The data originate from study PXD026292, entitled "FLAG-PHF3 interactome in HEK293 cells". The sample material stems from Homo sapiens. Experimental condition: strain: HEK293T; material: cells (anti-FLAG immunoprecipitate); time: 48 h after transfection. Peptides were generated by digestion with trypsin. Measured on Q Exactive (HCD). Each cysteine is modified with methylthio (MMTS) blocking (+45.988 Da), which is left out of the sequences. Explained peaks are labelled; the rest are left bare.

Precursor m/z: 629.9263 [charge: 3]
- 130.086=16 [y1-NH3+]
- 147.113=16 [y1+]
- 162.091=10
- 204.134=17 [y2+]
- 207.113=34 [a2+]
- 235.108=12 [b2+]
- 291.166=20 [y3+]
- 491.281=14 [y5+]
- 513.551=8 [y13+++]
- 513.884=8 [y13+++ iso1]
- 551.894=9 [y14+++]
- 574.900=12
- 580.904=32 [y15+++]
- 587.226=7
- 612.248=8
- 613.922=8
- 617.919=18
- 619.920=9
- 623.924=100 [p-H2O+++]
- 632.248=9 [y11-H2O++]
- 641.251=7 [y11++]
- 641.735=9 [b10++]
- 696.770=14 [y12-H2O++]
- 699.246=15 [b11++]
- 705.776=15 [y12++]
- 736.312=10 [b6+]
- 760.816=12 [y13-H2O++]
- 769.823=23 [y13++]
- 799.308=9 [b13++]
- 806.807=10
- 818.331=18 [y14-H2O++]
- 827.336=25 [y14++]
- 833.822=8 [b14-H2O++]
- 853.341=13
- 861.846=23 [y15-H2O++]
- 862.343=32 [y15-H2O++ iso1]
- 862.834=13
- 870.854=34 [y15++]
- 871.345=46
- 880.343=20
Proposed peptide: FSDKEEHEQNDSISGK, carrying a calcium ion in place of two protons (+37.947 Da) at an undetermined site
How sure: strong, 90%
Source protein: PHD finger protein 3 (PHF3, Q92576)
Species: Homo sapiens
Neutral mass: 1886.757 Da